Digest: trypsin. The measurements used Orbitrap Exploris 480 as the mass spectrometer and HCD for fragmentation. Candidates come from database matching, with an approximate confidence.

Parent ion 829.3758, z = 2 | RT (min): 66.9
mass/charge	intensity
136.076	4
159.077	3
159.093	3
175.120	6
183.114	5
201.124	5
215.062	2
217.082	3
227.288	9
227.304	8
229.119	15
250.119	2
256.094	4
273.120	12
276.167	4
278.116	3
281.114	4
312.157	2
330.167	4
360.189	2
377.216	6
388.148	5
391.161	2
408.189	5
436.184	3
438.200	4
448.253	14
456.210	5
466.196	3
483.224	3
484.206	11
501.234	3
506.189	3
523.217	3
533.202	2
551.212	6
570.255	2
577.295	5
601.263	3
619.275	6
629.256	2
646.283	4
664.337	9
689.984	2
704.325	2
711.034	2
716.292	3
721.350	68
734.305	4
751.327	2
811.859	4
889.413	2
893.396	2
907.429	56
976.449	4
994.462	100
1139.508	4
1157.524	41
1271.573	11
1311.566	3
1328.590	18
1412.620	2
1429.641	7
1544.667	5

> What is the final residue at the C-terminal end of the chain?
Residue: arginine (R).

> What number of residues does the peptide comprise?
Number of residues: 15.

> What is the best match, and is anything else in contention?
LDTGNYSWGSEATTR (confidence 0.99)

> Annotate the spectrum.
imm. Y 136.076 | internal TG 159.077 | imm. W 159.093 | y1 175.120 | a2 201.124 | internal DT 217.082 | b2 229.119 | internal NY-28 250.119 | internal TGN 273.120 | y2 276.167 | internal NY 278.116 | b3-18 312.157 | b3 330.167 | y3-17 360.189 | y3 377.216 | internal DTGN 388.148 | internal TGNY 436.184 | y4 448.253 | b5-18 483.224 | b5-17 484.206 | b5 501.234 | y10-18^2 570.255 | y5 577.295 | b6-18 646.283 | y7-17 704.325 | y7 721.350 | b7-17 734.305 | b7 751.327 | y8-18 889.413 | y8 907.429 | y9-18 976.449 | y9 994.462 | y10-18 1139.508 | y10 1157.524 | y11 1271.573 | y12-17 1311.566 | y12 1328.590 | y13-17 1412.620 | y13 1429.641 | y14 1544.667

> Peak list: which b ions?
b2, b3, b5 and b7.